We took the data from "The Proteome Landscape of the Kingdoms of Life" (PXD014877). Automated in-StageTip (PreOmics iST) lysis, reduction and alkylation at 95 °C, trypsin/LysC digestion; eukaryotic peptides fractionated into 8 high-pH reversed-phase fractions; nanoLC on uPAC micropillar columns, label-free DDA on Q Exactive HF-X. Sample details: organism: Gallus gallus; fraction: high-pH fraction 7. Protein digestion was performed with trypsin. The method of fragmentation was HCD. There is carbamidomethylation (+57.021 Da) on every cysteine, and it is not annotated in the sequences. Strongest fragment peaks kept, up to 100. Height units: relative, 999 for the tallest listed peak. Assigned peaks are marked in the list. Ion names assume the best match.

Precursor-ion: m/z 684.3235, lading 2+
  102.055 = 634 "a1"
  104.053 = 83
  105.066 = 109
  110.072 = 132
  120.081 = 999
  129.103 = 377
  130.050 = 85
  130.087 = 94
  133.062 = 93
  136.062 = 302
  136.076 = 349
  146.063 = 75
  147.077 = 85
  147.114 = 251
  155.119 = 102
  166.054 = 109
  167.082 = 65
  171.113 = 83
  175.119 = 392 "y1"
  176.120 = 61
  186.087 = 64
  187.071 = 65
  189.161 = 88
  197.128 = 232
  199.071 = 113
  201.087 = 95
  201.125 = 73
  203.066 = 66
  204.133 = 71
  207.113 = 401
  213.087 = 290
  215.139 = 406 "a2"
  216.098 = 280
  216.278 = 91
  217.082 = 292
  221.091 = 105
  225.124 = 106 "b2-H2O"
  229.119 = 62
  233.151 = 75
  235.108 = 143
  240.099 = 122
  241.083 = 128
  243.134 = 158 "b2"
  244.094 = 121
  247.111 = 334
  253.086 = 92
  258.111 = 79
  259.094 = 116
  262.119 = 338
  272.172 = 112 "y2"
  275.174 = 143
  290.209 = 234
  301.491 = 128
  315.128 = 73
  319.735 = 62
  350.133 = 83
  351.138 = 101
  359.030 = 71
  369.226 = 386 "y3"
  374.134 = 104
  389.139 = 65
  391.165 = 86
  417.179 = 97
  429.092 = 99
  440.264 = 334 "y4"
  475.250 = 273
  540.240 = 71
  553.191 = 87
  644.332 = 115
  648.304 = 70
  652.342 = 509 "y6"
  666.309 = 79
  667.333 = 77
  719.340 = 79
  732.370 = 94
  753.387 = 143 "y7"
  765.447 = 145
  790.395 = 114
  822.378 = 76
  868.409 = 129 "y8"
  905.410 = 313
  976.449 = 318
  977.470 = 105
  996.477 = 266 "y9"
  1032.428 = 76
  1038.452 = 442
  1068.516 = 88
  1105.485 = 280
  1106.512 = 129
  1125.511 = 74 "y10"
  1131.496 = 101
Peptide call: ELEQDTPDAPPR
Match confidence: 0.99
Modified residues: none
Chemical formula: C57H90N16O23
Intensity explained: 24%
Backbone bonds with an ion: 9 of 11
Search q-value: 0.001
Measured neutral mass: 1366.632 Da